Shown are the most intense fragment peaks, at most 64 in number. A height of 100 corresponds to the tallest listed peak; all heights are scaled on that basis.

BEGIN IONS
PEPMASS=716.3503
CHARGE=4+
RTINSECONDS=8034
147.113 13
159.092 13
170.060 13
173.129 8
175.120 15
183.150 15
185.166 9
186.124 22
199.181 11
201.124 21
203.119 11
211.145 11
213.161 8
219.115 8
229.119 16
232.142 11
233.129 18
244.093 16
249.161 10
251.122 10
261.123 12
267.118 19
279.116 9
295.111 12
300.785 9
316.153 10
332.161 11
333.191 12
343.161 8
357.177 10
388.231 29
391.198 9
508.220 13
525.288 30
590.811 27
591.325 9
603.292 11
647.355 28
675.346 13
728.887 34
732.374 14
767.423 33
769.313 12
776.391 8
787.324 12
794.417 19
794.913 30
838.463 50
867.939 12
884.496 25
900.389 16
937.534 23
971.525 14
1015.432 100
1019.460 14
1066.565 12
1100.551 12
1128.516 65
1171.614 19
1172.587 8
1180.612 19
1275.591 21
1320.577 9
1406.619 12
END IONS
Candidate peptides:
#1 DGTTHSTSLDLFMYLNEVAGK[Carbamidomethyl]HGVGR (70%)
#2 other (30%)
Observed mass: 2861.372 Da
Interpreted peaks:
ion	m/z
internal SL-CO	173.13
y1	175.12
internal SL	201.12
internal LD	229.12
y2	232.14
internal NE	244.09
internal FM-CO	251.12
internal MY-CO	267.12
internal FM	279.12
internal MY	295.11
internal SLD	316.15
internal NEV	343.16
internal LNE	357.18
y4	388.23
internal YLN	391.20
b10 2+	508.22
y5	525.29
y11 2+	590.81
y12 2+	647.36
y13 2+	728.89
y7	767.42
b8-H2O	769.31
b8	787.32
y14 2+	794.42
y14 2+ isotope	794.91
y8	838.46
y15 2+	867.94
b9	900.39
y9	937.53
b10	1015.43
y10	1066.57
b11	1128.52
y11	1180.61
b12	1275.59
b13	1406.62

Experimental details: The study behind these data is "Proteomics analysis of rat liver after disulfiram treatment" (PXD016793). Sample source (organism): Rattus norvegicus. Sample conditions: strain: Sprague-Dawley; material: liver; treatment: none (standard diet alone); dose: 0 mg/kg body weight; medium: standard diet; time: 12 weeks. Protease: trypsin. Acquisition: HCD on Q Exactive.